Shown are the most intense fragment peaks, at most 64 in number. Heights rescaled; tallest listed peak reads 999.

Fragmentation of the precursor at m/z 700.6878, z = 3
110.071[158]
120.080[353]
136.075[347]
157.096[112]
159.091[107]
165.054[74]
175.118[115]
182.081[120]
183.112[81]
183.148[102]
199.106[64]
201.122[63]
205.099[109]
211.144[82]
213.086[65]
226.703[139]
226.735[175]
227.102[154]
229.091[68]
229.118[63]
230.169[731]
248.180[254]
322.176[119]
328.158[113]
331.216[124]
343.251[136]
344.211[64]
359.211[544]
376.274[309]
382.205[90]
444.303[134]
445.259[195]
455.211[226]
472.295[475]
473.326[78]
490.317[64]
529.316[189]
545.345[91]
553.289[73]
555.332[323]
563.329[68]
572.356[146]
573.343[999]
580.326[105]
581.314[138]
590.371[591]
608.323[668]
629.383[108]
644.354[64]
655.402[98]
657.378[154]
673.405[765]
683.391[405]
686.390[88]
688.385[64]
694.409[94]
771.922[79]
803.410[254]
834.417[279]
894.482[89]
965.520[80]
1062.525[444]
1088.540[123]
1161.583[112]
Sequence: (tmt)-NTYPELDVVGGNVVTMY
Probability: 90%
Molecular formula: C91[13C]4H147N20[15N]O30S
Calculated monoisotopic mass: 2099.0448 Da
Precursor mass error: -1.5 ppm
Matched intensity: 24%
Bond coverage: 7 of 16
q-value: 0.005
Cleavage: one end was not made by the enzyme
Peak labels: imm. Y 136.075, y1 182.081, tag ion 230.169, b1 344.211, b2 445.259, a3 580.326, b3 608.323, b5 834.417, b7 1062.525, b8 1161.583

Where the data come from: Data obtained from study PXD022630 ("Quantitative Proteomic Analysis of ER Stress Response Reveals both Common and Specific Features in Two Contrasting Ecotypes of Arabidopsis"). The specimen is from Arabidopsis thaliana. Conditions of this sample: material: whole seedlings. Enzyme used for proteolysis: trypsin. Acquisition details: instrument Q Exactive, fragmentation HCD.